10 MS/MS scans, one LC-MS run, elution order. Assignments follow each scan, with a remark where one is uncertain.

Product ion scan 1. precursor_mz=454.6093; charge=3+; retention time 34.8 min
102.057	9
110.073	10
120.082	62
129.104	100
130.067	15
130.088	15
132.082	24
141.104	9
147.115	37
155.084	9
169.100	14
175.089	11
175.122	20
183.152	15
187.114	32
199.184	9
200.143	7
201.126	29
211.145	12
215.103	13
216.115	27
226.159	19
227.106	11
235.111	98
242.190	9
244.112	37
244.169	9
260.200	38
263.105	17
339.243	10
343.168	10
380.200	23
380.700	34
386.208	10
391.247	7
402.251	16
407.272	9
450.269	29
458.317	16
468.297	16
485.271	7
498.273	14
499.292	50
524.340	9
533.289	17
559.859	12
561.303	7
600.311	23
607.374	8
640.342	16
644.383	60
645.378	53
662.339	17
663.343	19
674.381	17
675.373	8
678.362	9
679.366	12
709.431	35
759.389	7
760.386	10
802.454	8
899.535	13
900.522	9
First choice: GWAPLKPLPPSAK (90%)
Bond coverage: 5 of 12
Peak identities: {"147.12": "y1", "499.29": "y5", "709.43": "y7", "524.34": "y10++", "559.86": "y11++", "244.11": "b2", "129.10": "y1-H2O", "130.09": "y1-NH3", "200.14": "y2-H2O", "201.13": "y2-NH3", "644.38": "y12-NH3++", "216.12": "a2", "339.24": "internal PLK"}

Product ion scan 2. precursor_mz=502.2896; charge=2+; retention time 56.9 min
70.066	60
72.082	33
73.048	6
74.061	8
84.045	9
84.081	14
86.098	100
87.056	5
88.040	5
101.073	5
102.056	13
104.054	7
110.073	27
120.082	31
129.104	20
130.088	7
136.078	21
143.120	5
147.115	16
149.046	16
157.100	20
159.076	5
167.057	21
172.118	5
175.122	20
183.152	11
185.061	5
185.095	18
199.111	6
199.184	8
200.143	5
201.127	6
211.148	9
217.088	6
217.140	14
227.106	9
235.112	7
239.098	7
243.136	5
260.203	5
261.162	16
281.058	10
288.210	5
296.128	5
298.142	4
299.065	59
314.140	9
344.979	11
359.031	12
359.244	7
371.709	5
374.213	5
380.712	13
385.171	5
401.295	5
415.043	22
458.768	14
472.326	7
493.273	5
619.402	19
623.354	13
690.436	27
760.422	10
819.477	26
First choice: SPEAFLALR (99%)
Bond coverage: 8 of 8
Peak identities: {"175.12": "y1", "288.21": "y2", "359.24": "y3", "472.33": "y4", "619.40": "y5", "690.44": "y6", "819.48": "y7", "458.77": "y8++", "185.10": "b2", "314.14": "b3", "385.17": "b4", "296.13": "b3-H2O", "157.10": "a2", "493.27": "p-H2O++", "199.11": "internal PE-CO", "227.11": "internal PE", "261.16": "internal FL", "298.14": "internal PEA", "70.07": "Imm-P", "84.05": "Imm-E-H2O", "86.10": "Imm-L/I", "102.06": "Imm-E", "120.08": "Imm-F"}

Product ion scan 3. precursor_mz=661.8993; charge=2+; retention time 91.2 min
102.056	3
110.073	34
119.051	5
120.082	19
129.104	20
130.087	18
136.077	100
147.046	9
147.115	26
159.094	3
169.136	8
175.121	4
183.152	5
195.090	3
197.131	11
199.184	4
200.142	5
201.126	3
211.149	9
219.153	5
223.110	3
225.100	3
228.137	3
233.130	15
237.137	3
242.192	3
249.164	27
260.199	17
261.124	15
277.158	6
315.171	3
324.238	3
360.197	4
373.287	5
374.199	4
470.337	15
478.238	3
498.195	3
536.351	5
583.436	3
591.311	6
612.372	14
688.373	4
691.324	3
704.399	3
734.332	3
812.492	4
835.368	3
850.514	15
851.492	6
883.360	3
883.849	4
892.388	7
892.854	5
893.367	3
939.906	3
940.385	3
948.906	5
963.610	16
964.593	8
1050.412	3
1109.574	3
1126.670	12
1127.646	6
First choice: VPYISNIYLIK (99%)
Bond coverage: 7 of 10
Peak identities: {"147.12": "y1", "260.20": "y2", "373.29": "y3", "536.35": "y4", "850.51": "y7", "963.61": "y8", "1126.67": "y9", "197.13": "b2", "360.20": "b3", "129.10": "y1-H2O", "130.09": "y1-NH3", "242.19": "y2-H2O", "169.14": "a2", "315.17": "internal ISN", "478.24": "internal YISN", "688.37": "internal PYISNI", "136.08": "Imm-Y"}

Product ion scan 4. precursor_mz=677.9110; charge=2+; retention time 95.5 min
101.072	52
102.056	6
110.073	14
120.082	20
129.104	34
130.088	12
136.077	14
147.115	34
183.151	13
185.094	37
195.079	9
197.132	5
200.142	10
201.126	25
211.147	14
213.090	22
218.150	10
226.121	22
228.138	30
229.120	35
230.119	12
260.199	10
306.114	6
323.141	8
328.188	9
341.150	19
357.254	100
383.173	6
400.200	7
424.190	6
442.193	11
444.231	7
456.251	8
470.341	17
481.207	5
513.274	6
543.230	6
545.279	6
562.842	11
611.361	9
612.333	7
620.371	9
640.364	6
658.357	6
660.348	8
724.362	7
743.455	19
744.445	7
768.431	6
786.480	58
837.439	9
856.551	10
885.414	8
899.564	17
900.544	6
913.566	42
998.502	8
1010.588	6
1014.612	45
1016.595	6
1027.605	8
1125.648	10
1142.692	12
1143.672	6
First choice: DIVQLPTGLTGIK (99%)
Bond coverage: 6 of 12
Peak identities: {"147.12": "y1", "260.20": "y2", "786.48": "y8", "899.56": "y9", "229.12": "b2", "328.19": "b3", "456.25": "b4", "129.10": "y1-H2O", "130.09": "y1-NH3", "1010.59": "y10-NH3", "201.13": "a2", "101.07": "Imm-Q"}

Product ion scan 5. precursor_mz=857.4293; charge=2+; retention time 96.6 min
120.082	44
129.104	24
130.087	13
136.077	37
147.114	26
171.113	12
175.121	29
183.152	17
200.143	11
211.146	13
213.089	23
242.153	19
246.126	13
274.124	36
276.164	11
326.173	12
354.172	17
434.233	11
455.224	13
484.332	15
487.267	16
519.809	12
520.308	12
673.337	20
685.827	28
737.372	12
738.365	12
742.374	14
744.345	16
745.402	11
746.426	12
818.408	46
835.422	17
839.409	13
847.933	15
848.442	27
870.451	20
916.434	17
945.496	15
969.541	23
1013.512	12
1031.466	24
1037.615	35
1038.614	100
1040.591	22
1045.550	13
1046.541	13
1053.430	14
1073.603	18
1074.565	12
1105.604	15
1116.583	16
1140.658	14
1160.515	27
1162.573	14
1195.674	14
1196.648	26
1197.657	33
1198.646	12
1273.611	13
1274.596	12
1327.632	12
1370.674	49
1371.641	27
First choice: ETLPLEDGWWGPGTR (99%)
Bond coverage: 10 of 14
Peak identities: {"175.12": "y1", "276.16": "y2", "487.27": "y5", "673.34": "y6", "916.43": "y8", "1031.47": "y9", "1160.52": "y10", "1273.61": "y11", "1370.67": "y12", "685.83": "y12++", "742.37": "y13++", "213.09": "b2-H2O", "326.17": "b3-H2O"}

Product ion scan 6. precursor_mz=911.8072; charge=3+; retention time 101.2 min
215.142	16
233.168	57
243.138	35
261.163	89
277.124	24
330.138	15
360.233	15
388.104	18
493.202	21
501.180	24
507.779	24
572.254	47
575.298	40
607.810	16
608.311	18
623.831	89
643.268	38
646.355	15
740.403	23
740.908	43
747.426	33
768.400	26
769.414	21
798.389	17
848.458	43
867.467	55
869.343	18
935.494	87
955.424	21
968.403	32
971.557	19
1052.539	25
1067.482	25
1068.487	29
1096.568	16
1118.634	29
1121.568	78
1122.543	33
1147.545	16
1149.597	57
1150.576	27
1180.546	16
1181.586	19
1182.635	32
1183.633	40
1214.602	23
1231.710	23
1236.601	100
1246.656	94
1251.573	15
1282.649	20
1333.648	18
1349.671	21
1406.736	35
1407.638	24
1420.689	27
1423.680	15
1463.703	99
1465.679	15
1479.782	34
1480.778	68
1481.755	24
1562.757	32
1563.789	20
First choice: VPSQADVAVFEAVSSPPPADLC[Carbamidomethyl]HALR (90%)
Bond coverage: 9 of 25
Peak identities: {"769.41": "y6", "1052.54": "y9", "1149.60": "y10", "575.30": "y10++", "1246.66": "y11", "623.83": "y11++", "1333.65": "y12", "1420.69": "y13", "768.40": "b8", "867.47": "b9", "1214.60": "b12", "740.40": "a8"}

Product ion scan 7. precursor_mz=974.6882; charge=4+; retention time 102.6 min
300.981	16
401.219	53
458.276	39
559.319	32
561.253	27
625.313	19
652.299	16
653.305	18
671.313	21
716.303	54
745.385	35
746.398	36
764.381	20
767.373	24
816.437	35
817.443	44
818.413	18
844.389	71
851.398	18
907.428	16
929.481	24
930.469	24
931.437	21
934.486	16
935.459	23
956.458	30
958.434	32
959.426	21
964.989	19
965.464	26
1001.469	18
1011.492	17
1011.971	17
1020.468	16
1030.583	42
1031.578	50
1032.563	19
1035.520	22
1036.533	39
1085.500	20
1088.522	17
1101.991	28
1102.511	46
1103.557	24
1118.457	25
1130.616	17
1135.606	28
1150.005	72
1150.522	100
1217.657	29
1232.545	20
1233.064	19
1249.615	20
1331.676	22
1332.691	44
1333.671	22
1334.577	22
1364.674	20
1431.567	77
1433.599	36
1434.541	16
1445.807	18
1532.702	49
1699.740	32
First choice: SPGFHVQSWYDEVKDYTYPYPSEC[Carbamidomethyl]NPWC[Carbamidomethyl]PER as its M+2 isotope (90%)
Bond coverage: 12 of 30
Peak identities: {"401.22": "y3", "561.25": "y4", "844.39": "y6", "958.43": "y7", "1118.46": "y8", "1431.57": "y11", "716.30": "y11++", "625.31": "b6", "1433.60": "b12", "1532.70": "b13", "1020.47": "b17++", "1101.99": "b18++", "1150.52": "b19++", "1011.97": "b17-NH3++"}

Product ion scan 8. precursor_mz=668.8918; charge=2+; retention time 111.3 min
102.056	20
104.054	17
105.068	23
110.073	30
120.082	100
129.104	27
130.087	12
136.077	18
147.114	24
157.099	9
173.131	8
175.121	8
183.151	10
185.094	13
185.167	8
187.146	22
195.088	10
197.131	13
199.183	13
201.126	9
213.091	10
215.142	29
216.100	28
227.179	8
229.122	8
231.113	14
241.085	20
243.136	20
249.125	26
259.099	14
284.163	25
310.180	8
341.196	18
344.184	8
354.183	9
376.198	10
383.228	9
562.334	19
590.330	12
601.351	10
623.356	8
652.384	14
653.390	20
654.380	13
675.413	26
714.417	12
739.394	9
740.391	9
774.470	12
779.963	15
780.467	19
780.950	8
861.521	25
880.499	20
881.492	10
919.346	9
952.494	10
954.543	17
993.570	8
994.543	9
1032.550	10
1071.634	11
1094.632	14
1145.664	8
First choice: LETIC[Carbamidomethyl]LLLAYK (80%); alternatively none of these (20%)
Peak identities: {"147.11": "y1", "310.18": "y2", "880.50": "y7", "993.57": "y8", "1094.63": "y9", "243.14": "b2", "344.18": "b3", "129.10": "y1-H2O", "130.09": "y1-NH3", "215.14": "a2", "102.06": "Imm-E", "136.08": "Imm-Y"}

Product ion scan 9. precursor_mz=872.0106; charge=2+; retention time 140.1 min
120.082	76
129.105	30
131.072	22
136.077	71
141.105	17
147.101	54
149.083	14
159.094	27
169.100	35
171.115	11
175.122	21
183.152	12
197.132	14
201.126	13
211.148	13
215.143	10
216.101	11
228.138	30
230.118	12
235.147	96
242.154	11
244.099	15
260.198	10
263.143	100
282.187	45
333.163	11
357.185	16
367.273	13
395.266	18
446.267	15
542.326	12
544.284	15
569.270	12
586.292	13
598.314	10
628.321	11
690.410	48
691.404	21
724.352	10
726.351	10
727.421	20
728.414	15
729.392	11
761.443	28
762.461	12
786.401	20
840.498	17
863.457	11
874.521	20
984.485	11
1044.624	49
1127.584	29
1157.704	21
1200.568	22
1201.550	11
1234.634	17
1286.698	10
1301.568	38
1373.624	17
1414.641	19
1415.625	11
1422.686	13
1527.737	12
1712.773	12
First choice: LNETQLGIIAPFWLK (99%)
Bond coverage: 8 of 14
Peak identities: {"260.20": "y2", "446.27": "y3", "690.41": "y5", "761.44": "y6", "874.52": "y7", "1044.62": "y9", "1157.70": "y10", "228.14": "b2", "586.29": "b5", "395.27": "internal IIAP", "120.08": "Imm-F", "159.09": "Imm-W"}

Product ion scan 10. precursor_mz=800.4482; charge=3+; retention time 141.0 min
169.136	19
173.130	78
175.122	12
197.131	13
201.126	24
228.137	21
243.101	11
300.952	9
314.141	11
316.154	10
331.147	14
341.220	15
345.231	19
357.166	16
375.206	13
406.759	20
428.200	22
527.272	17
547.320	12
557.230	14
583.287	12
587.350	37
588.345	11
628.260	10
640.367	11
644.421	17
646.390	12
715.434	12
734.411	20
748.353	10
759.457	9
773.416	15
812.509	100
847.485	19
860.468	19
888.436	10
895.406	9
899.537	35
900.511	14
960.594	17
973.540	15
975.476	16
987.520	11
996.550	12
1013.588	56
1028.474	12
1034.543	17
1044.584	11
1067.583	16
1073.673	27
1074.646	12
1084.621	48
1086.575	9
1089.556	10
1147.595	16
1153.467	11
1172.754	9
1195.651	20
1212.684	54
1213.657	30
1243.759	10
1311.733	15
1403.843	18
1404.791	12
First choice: SIDN[Deamidated]GIFVQLVQANSPASLVGLR (90%)
Bond coverage: 14 of 22
Peak identities: {"175.12": "y1", "345.23": "y3", "644.42": "y6", "715.43": "y7", "812.51": "y8", "406.76": "y8++", "899.54": "y9", "1013.59": "y10", "1084.62": "y11", "1212.68": "y12", "1311.73": "y13", "201.13": "b2", "316.15": "b3", "748.35": "b7", "975.48": "b9", "996.55": "y10-NH3", "1067.58": "y11-NH3", "1195.65": "y12-NH3", "583.29": "b6-H2O", "173.13": "a2", "228.14": "internal VQ", "341.22": "internal VQL", "375.21": "internal FVQ"}

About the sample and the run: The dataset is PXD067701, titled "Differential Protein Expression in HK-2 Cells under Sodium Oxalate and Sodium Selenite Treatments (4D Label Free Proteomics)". The origin of the sample is Homo sapiens. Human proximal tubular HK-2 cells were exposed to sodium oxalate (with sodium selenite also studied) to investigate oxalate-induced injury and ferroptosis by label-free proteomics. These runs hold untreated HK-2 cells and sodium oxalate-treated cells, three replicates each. Experimental condition: strain: HK-2; material: cells; treatment: sodium oxalate. Digestion: trypsin. How were the spectra acquired? On Q Exactive, using HCD.